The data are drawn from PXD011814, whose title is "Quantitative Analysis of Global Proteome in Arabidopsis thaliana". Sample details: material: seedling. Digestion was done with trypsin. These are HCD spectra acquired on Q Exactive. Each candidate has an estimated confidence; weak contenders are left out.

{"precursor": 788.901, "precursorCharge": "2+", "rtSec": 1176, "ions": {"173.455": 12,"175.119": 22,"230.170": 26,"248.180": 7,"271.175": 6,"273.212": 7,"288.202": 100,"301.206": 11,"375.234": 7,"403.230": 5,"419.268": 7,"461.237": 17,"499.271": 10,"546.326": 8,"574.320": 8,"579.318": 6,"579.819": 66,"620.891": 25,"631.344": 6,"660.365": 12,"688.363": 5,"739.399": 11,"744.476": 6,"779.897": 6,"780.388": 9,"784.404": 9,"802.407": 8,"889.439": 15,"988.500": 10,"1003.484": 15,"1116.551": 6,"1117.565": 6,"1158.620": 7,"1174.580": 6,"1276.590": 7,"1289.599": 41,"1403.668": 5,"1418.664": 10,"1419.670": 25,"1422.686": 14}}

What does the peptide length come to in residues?
Peptide length = 13 residues.

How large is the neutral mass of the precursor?
Evaluating 2 × (m/z − 1.00728) gives 1575.787 Da.

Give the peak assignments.
- y1, 175.119
- y2, 288.202
- y3, 403.230
- y10, 1003.484
- y11, 1116.551
- y12, 1276.590
- b1, 301.206
- b2, 461.237
- b3, 574.320
- b4, 631.344
- b5, 688.363
- b6, 802.407
- b7, 889.439
- b8, 988.500
- b10, 1174.580
- b11, 1289.599
- y2-NH3, 271.175
- b6-H2O, 784.404
- a1, 273.212
- a3, 546.326
- a5, 660.365
- parent-H2O++, 779.897
- parent-NH3++, 780.388
- tag ion, 230.170

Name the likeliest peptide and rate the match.
[+229.1629]-AC[+57.0215]IGGNSVGEDIR
Assignment confidence: secure, 99%

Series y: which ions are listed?
y1, y2, y3, y10, y11 and y12.